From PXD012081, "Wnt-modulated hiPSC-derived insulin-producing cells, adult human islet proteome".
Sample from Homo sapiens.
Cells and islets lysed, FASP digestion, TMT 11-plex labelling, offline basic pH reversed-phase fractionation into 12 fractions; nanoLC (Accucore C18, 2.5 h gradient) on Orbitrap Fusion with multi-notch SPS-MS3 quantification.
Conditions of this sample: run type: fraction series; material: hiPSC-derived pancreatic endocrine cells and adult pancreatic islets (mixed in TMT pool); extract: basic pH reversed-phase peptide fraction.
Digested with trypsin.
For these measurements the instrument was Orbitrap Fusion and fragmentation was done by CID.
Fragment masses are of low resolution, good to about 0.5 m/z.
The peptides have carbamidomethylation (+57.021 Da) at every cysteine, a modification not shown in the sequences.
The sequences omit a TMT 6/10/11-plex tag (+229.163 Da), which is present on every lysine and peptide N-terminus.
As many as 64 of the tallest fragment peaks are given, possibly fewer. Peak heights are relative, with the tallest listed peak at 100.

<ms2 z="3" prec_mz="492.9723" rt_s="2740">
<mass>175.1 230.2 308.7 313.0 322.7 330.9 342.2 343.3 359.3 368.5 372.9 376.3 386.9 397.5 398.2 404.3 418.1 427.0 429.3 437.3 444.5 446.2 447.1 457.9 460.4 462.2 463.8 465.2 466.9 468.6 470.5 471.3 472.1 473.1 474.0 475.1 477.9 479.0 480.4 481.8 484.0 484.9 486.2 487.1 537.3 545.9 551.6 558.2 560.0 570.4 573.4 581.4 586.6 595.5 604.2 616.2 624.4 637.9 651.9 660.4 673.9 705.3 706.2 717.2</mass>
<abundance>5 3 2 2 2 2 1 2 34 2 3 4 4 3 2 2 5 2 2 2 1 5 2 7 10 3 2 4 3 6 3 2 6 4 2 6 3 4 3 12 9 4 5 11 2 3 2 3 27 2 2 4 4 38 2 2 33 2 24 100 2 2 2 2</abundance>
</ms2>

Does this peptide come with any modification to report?
No, nothing to report.

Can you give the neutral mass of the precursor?
1475.895 Da; that is (m/z − 1.00728) times 3.

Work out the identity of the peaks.
175.1 (y1) | 359.3 (y3) | 460.4 (b4^2+) | 558.2 (y5) | 560.0 (b6^2+) | 595.5 (b7^2+) | 651.9 (b8^2+) | 705.3 (y6)

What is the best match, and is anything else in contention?
GKQFAQALR 99%

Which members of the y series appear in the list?
y1, y3, y5 and y6.